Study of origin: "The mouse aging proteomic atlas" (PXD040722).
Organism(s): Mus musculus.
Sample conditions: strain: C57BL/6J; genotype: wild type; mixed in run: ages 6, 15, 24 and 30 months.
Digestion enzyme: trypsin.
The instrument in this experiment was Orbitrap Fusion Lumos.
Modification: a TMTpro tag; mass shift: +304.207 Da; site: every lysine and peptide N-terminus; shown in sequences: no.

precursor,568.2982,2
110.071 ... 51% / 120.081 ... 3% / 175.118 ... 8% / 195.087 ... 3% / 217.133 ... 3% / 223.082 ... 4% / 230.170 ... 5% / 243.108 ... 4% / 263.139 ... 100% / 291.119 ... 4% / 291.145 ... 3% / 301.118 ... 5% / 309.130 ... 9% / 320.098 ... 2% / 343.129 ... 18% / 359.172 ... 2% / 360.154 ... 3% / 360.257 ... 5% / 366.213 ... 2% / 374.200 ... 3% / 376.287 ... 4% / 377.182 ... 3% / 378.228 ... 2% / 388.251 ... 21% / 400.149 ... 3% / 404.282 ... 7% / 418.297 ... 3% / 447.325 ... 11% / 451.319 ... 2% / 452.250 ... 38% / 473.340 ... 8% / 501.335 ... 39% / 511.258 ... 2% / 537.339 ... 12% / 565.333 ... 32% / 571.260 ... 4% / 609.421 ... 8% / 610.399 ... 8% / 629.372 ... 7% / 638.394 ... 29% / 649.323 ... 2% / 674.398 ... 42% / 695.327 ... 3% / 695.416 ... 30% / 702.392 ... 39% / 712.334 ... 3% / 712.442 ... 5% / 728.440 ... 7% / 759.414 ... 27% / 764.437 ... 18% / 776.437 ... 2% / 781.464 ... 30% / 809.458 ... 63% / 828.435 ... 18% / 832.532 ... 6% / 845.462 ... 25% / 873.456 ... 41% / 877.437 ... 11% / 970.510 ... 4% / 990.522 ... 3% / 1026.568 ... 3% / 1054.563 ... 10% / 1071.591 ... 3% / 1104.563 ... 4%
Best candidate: M[Oxidation]IHGNPF (0.99)
Elemental formula: C45[13C]7H79N11[15N]2O13S | Calculated mass: 1134.5817 Da | Precursor mass error: +0.2 ppm | Protein: Glycine N-acyltransferase (Glyat, Q91XE0) | Species: Mus musculus | Measured neutral mass: 1134.582 Da | Specificity: one end was not made by the enzyme
Assigned peaks:
110.071 ... 51% immonium H / 120.081 ... 3% immonium F / 175.118 ... 8% ? / 195.087 ... 3% internal-HG / 217.133 ... 3% ? / 223.082 ... 4% ? / 230.170 ... 5% ? / 243.108 ... 4% ? / 263.139 ... 100% y2 / 291.119 ... 4% ? / 291.145 ... 3% ? / 301.118 ... 5% ? / 309.130 ... 9% internal-HGN / 320.098 ... 2% ? / 343.129 ... 18% ? / 359.172 ... 2% y3-H2O / 360.154 ... 3% y3-NH3 / 360.257 ... 5% ? / 366.213 ... 2% ? / 374.200 ... 3% ? / 376.287 ... 4% ? / 377.182 ... 3% y3 / 378.228 ... 2% ? / 388.251 ... 21% ? / 400.149 ... 3% ? / 404.282 ... 7% ? / 418.297 ... 3% ? / 447.325 ... 11% ? / 451.319 ... 2% ? / 452.250 ... 38% b1 / 473.340 ... 8% ? / 501.335 ... 39% b2-CH4SO / 511.258 ... 2% ? / 537.339 ... 12% a2 / 565.333 ... 32% b2 / 571.260 ... 4% y5 / 609.421 ... 8% ? / 610.399 ... 8% ? / 629.372 ... 7% ? / 638.394 ... 29% b3-CH4SO / 649.323 ... 2% ? / 674.398 ... 42% a3 / 695.327 ... 3% ? / 695.416 ... 30% b4-CH4SO / 702.392 ... 39% b3 / 712.334 ... 3% ? / 712.442 ... 5% ? / 728.440 ... 7% ? / 759.414 ... 27% b4 / 764.437 ... 18% ? / 776.437 ... 2% ? / 781.464 ... 30% ? / 809.458 ... 63% b5-CH4SO / 828.435 ... 18% ? / 832.532 ... 6% ? / 845.462 ... 25% a5 / 873.456 ... 41% b5 / 877.437 ... 11% ? / 970.510 ... 4% b6 / 990.522 ... 3% ? / 1026.568 ... 3% ? / 1054.563 ... 10% ? / 1071.591 ... 3% ? / 1104.563 ... 4% ?